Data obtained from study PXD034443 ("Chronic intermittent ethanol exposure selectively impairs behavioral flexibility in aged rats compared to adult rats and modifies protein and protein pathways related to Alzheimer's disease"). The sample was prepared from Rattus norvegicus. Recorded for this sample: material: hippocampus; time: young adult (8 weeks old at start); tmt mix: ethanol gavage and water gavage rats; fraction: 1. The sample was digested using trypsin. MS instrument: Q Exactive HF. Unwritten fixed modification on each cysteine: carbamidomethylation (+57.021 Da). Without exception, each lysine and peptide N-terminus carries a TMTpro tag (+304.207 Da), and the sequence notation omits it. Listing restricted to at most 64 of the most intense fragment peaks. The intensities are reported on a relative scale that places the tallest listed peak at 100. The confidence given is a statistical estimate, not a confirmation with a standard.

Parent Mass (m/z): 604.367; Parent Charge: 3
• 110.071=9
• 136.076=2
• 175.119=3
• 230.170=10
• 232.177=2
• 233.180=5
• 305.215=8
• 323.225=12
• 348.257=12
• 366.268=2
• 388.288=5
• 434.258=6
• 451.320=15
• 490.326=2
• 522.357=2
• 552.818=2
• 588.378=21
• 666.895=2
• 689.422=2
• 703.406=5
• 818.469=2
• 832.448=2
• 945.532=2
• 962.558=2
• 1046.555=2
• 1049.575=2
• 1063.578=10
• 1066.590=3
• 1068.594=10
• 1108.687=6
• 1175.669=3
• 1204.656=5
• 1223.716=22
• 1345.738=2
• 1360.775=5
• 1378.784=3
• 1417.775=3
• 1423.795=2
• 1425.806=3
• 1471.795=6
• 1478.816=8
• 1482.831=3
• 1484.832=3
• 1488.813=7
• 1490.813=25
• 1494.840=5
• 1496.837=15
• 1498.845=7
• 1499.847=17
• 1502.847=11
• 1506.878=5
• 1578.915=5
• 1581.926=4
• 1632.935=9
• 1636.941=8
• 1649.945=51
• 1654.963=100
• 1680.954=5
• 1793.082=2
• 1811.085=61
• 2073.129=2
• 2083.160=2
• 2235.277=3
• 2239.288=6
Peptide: EKLEDHK
Conf.: very high
Molecular formula: C62[13C]21H138N14[15N]6O23
Theoretical neutral mass: 1810.0770 Da
Explained intensity: 28%
Backbone bonds with an ion: 6 of 6
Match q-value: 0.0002
Precursor neutral mass: 1810.079 Da
Labelled peaks: 110.071: imm(H); 305.215: intact tag; 434.258: b1; 451.320: y1; 490.326: b3(2+); 588.378: y2; 689.422: y6(2+); 703.406: y3; 832.448: y4; 945.532: y5; 1108.687: b4; 1223.716: b5; 1360.775: b6; 1811.085: p